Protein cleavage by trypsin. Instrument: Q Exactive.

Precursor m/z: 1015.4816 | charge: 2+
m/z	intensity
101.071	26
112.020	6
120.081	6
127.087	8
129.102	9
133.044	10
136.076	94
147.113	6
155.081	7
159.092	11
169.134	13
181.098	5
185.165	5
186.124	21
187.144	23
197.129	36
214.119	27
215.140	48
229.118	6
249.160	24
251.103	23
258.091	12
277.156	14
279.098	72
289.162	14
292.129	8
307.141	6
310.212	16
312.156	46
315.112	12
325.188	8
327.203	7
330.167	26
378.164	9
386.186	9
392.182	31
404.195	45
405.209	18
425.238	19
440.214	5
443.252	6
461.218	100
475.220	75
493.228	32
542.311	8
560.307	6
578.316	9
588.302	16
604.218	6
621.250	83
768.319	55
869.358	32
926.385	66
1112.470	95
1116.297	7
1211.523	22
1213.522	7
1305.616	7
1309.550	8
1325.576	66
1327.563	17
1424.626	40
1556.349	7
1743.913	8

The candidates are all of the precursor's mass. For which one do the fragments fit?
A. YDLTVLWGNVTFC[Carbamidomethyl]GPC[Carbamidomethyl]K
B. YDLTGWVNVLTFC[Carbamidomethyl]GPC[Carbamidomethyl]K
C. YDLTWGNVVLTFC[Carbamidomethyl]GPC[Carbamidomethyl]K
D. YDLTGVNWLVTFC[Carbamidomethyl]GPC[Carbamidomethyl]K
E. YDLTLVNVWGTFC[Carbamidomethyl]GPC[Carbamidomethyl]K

Choose E, YDLTLVNVWGTFC[Carbamidomethyl]GPC[Carbamidomethyl]K. The b and y ion matches total 11 for A, 10 for B, 10 for C, 10 for D and 15 for E.

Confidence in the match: 0.99
Marked peaks: 120.08: immonium F; 127.09: int. GP-CO; 129.10: y1-H2O; 133.04: immonium C(cam); 136.08: immonium Y; 147.11: y1; 155.08: int. GP; 159.09: immonium W; 186.12: int. VN-CO; 187.14: int. LT-CO; 197.13: int. LT-H2O; 214.12: int. VN; 215.14: int. LT; 229.12: int. DL; 251.10: a2; 258.09: int. PC[Carbamidomethyl]; 279.10: b2; 307.14: y2; 312.16: int. DLT-H2O; 315.11: int. C[Carbamidomethyl]GP; 327.20: int. LVN; 330.17: int. DLT; 386.19: y3-H2O; 392.18: b3; 404.20: y3; 443.25: int. DLTL; 461.22: y4; 475.22: b4-H2O; 493.23: b4; 588.30: b5-H2O; 604.22: y5-NH3; 621.25: y5; 768.32: y6; 869.36: y7; 926.39: y8; 1112.47: y9; 1211.52: y10; 1325.58: y11; 1424.63: y12